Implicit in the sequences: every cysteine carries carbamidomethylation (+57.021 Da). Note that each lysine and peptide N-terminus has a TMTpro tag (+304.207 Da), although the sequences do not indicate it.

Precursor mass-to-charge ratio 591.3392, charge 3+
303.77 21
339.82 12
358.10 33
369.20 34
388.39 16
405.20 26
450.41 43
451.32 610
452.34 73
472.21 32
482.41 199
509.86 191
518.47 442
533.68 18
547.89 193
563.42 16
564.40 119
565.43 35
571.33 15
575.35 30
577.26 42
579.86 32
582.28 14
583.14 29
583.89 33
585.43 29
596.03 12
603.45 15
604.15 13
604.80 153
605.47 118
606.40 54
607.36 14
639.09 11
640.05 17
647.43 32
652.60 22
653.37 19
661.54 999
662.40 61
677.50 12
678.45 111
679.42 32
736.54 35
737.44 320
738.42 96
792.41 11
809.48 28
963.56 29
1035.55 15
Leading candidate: FRAERQDNK
Match confidence: 98%
Modifications: only the fixed ones
Theoretical neutral mass: 1770.9986 Da
Precursor error: -1.6 ppm
Bond coverage: 3 of 8
Protein: Smoothelin (SMTN, P53814)
Location: 54-62
Taxon: Homo sapiens
Residues whose order the peaks leave open: F1-R2, A3-D7
Fragment annotation: 451.32 is y1; 583.14 is y7^2; 585.43 is prec-18^3; 604.80 is b7^2; 661.54 is b8^2

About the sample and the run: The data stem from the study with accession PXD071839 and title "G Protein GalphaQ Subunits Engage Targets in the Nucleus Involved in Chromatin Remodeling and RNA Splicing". Sample: Homo sapiens. The sample: strain: HEK293A; material: cells; extract: streptavidin pulldown of biotinylated proteins; multiplexed conditions: Galphaq(Q209L)-TurboID, Galphaq(wild type)-TurboID, TurboID-CaaX control. The protease used was trypsin. Recorded with CID fragmentation (instrument: Orbitrap Fusion). MS2 resolution: low (0.5 m/z tolerance).